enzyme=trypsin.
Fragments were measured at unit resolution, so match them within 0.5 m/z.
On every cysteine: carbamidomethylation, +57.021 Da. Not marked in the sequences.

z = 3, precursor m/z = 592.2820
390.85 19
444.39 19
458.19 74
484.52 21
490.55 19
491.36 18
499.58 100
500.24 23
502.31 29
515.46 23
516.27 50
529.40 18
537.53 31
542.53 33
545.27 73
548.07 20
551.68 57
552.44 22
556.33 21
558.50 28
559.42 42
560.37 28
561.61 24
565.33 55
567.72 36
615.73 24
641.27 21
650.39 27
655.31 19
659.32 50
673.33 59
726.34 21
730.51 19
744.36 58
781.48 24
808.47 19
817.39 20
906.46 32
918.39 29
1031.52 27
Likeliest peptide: SSHYIASN(deam)GIAQSPEGR
Match confidence: good
Mods: deamidation on N8
Molecular formula: C74H115N23O28
Mass error: -2.3 ppm
Bond coverage: 6 of 16
Residues the ladder does not order: S1-S7, N8-G9, P14-R17
Labelled peaks:
458.19,y4
515.46,y10^2+
516.27,b10^2+
545.27,y5
551.68,b11^2+
615.73,b12^2+
641.27,b6-18
650.39,b13-18^2+
655.31,y6-18
659.32,b6 or b13^2+
673.33,y6
726.34,y7-18
744.36,y7
918.39,b9
1031.52,b10